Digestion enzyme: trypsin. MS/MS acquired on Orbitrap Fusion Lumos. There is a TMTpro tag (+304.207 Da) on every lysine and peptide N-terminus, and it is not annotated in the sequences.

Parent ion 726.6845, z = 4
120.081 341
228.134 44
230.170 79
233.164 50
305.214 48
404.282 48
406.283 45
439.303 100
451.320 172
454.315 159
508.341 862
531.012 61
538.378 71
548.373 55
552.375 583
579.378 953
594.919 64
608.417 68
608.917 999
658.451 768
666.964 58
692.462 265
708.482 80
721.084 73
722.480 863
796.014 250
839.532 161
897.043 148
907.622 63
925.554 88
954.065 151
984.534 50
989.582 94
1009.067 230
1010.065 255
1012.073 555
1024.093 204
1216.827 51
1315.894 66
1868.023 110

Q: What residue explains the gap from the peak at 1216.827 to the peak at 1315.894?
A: Delta = 99.067; match: valine (V) (residue mass 99.068).

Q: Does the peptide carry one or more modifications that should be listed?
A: Yes, it is modified: deamidation on N11.

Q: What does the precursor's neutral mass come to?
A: The calculation (m/z − 1.00728) × 4 returns 2902.709 Da.

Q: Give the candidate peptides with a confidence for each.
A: VKAPVIVQFSN(deam)GGASFIAGK
Match probability: 95%

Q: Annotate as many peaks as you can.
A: immonium F = 120.081 | VQ internal = 228.134 | cleaved tag = 305.214 | b1 = 404.282 | y1 = 451.320 | b3++ = 454.315 | y2 = 508.341 | b5++ = 552.375 | y3 = 579.378 | b6++ = 608.917 | b7++ = 658.451 | y4 = 692.462 | b8++ = 722.480 | b9++ = 796.014 | y5 = 839.532 | b11++ = 897.043 | b3 = 907.622 | b12++ = 925.554 | b13++ = 954.065 | b14++ = 989.582 | b15-H2O++ = 1024.093 | b6 = 1216.827 | b7 = 1315.894

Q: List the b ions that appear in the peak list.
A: b1, b3, b5, b6, b7, b8, b9, b11, b12, b13 and b14.

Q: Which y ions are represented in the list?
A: y1, y2, y3, y4 and y5.

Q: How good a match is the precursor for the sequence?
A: The error is -0.4 ppm relative to the theoretical m/z of 726.6848.